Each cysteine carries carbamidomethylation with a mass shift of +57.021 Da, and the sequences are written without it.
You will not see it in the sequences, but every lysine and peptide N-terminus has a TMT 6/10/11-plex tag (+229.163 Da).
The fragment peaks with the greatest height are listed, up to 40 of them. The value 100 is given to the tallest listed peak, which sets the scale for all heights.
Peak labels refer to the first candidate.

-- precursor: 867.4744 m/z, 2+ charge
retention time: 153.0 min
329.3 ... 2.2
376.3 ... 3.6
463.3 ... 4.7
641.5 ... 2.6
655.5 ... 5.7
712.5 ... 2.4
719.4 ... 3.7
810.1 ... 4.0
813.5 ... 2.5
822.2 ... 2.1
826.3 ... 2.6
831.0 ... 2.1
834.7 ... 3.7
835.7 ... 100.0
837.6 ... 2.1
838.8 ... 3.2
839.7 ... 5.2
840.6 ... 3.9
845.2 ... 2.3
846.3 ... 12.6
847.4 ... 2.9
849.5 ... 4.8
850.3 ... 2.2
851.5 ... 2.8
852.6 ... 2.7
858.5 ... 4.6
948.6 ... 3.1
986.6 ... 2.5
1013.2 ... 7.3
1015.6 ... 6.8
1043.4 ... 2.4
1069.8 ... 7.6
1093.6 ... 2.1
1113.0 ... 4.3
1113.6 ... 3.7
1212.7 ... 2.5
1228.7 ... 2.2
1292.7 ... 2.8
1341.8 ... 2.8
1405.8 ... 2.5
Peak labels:
mz,ion
719.4,y6
1093.6,y10
1292.7,y12
1405.8,y13
329.3,b1
641.5,b4
712.5,b5
813.5,b6
1015.6,b8
1341.8,b11
376.3,y3-17
858.5,parent-18^2
Suggested sequence: VLAQATSDLVNAM[Oxidation]R - 90%
Molecular formula: C70[13C]4H129N20[15N]O24S
Calculated mass: 1732.9345 Da
Share of listed intensity explained: 16%
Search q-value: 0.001
Taxon: Mus musculus
Stretches of unproven order: A3-Q4, S7-D8, L9-N11, A12-R14

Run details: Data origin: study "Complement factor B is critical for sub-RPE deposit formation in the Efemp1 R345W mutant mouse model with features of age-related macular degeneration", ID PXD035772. The biological source of the sample is Mus musculus. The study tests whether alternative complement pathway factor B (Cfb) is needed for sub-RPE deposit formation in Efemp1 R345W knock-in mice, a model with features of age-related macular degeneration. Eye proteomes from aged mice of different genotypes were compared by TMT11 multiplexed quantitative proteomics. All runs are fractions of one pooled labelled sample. Proteins were digested with trypsin. Which instrument and fragmentation? Orbitrap Fusion Lumos and CID. Fragment tolerance: 0.5 m/z.